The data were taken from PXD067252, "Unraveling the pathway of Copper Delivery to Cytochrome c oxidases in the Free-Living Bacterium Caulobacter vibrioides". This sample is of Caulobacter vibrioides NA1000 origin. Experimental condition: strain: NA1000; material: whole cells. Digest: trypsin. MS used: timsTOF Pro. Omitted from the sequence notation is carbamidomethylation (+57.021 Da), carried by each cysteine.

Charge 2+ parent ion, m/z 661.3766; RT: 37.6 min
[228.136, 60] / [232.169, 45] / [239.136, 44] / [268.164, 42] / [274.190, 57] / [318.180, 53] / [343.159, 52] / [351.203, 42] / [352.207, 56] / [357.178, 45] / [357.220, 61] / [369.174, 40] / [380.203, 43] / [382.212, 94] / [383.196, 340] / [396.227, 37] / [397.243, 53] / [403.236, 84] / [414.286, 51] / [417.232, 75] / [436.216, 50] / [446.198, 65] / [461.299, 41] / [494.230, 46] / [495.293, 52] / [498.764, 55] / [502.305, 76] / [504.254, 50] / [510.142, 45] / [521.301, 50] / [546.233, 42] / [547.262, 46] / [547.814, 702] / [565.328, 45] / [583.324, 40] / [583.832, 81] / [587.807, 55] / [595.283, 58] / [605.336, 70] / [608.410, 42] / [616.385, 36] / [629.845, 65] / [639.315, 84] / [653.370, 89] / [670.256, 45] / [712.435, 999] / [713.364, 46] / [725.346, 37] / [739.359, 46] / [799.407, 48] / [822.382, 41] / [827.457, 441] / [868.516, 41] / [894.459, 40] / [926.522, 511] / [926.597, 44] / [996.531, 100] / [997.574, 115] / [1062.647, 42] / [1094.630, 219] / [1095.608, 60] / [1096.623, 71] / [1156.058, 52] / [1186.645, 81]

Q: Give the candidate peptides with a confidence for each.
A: INPAVDPLVEVR
Estimated confidence: very strong, 99%

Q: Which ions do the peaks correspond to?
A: 712.435 [y6], 547.814 [y10^2], 926.522 [y8], 827.457 [y7], 383.196 [internal PAVD], 1094.630 [y10], 997.574 [y9], 382.212 [internal NPAV], 403.236 [y3], 502.305 [y4], 228.136 [b2], 274.190 [y2], 495.293 [b5], 396.227 [b4]